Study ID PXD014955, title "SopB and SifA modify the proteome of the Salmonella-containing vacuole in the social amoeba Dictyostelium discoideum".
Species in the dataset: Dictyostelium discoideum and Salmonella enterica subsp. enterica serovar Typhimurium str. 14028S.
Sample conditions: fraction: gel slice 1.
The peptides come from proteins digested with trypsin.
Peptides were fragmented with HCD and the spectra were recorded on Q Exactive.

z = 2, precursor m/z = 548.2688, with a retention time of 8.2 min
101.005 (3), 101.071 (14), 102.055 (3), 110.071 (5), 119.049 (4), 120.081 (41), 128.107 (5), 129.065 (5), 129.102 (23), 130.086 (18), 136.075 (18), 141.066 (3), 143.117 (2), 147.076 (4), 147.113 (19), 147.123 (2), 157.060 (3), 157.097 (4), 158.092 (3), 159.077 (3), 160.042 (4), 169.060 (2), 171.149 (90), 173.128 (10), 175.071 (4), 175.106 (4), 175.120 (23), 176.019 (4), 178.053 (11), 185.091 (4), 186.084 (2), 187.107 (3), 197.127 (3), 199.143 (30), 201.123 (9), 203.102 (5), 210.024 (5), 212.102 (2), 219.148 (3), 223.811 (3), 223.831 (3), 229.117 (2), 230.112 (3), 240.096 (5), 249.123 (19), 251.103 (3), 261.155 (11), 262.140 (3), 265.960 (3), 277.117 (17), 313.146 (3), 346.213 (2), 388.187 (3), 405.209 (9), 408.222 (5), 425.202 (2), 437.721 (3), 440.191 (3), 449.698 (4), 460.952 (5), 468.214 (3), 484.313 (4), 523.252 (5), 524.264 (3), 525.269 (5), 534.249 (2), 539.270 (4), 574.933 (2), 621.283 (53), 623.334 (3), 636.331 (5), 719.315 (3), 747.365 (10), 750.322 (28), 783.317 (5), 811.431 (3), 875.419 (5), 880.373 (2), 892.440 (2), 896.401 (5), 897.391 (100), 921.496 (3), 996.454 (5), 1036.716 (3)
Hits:
  VVFQ(+0.98)SETER, 99%
Modified residues: deamidation on Q4
Formula: C47H74N12O18
Calculated mass: 1094.5244 Da
Precursor error: -1.2 ppm
Intensity explained: 56%
Organism: Dictyostelium discoideum
Order not fixed by the main ion series: T7-E8
Peaks accounted for:
immonium E 102.055
immonium F 120.081
y1-NH3 158.092
a2 171.149
y1 175.120
b2 199.143
int(FQ(+0.98)-CO) 249.123
int(FQ(+0.98)) 277.117
b3 346.213
y3-NH3 388.187
y3 405.209
y7-H2O++ 440.191
y4 534.249
p-H2O++ 539.270
y5 621.283
y6 750.322
y7-NH3 880.373
y7 897.391
y8 996.454